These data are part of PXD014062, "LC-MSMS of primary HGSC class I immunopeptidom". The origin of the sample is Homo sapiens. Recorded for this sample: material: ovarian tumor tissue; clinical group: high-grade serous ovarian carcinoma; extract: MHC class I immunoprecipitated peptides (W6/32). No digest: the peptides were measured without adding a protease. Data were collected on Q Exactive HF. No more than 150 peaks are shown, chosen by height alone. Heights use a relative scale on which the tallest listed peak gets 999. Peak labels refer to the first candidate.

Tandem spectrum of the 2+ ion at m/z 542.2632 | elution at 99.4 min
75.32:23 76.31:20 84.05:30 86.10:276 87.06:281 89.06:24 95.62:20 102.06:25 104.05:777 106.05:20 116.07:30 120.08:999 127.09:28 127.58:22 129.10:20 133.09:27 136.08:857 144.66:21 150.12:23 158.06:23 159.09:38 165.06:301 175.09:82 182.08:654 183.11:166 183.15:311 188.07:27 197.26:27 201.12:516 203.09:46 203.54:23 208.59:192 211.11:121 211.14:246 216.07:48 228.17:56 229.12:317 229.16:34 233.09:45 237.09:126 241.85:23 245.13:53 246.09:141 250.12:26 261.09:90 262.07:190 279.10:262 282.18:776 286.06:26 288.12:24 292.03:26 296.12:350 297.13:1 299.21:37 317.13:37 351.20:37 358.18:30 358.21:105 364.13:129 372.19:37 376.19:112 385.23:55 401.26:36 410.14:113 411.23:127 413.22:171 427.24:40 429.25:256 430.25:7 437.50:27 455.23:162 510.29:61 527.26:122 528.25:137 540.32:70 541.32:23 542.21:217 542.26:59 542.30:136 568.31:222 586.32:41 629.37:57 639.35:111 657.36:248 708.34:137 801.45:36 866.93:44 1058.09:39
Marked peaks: [(84.05, "immonium E-H2O"), (86.10, "immonium L/I"), (87.06, "immonium N"), (102.06, "a1+"), (104.05, "immonium M"), (120.08, "immonium F"), (136.08, "immonium Y"), (175.09, "AM-CO internal"), (182.08, "y1+"), (183.15, "PL-CO internal"), (201.12, "a2+"), (203.09, "AM internal"), (211.11, "b2-H2O+"), (211.14, "PL internal"), (229.12, "b2+"), (245.13, "FP internal"), (246.09, "MN internal"), (279.10, "y2-NH3+"), (282.18, "PLA internal"), (296.12, "y2+"), (297.13, "y2+ M+1"), (317.13, "AMN internal"), (358.18, "b3-H2O+"), (358.21, "FPL internal"), (376.19, "b3+"), (410.14, "y3-NH3+"), (413.22, "PLAM internal"), (429.25, "FPLA internal"), (430.25, "FPLA internal M+1"), (455.23, "b4-H2O+"), (527.26, "PLAMN internal"), (542.26, "precursor++"), (568.31, "b5-H2O+"), (586.32, "b5+"), (629.37, "a6+"), (639.35, "b6-H2O+"), (657.36, "b6+"), (708.34, "y6+")]
Putative peptide: EVFPLAMNY, 0.99
PTMs: none; Chemical formula: C51H74N10O14S; Calculated mass: 1082.5107 Da; Precursor mass error: +1.1 ppm; Bonds covered: 6 of 8; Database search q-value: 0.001; Neutral mass: 1082.512 Da; Order taken from the database: E1-V2, P4-L5